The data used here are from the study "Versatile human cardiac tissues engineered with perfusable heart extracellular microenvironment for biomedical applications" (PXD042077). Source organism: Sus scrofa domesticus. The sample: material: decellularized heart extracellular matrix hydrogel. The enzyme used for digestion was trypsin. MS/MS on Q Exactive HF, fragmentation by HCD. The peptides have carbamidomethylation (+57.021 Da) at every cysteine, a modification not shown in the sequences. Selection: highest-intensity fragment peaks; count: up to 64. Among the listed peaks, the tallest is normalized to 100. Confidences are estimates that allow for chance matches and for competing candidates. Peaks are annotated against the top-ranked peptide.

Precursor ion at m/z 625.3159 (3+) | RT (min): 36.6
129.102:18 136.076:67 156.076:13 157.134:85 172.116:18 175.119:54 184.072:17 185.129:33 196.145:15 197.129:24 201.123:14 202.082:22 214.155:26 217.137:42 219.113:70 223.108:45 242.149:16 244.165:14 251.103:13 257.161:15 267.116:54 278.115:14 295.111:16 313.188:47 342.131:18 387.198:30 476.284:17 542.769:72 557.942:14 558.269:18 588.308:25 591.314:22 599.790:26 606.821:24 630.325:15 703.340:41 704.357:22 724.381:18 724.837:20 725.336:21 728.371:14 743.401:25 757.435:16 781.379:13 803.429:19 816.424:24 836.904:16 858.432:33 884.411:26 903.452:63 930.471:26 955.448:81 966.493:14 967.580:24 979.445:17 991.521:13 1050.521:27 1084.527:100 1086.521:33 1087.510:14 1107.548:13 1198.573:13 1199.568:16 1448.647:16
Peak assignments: 175.12 y1 +R, 387.20 y3 +PD, 630.33 y5 +S[Formyl]K, 743.40 y6 +L, 858.43 y7 +D, 1084.53 y9 +PE, 542.77 y9^2, 1198.57 y10 +N, 599.79 y10^2, 724.84 y12^2 +SY, 781.38 y13^2 +I, 185.13 b2 +AI, 313.19 b3 +Q, 157.13 a2, 342.13 internal PED, 136.08 immonium Y, 725.34 y12^2 13C, 1199.57 y10 13C
Sequence: AIQISYNPEDLS[Formyl]KPDR, high, 90%
PTMs: formylation on S12
Intensity explained: 38%
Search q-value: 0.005
Measured neutral mass: 1872.926 Da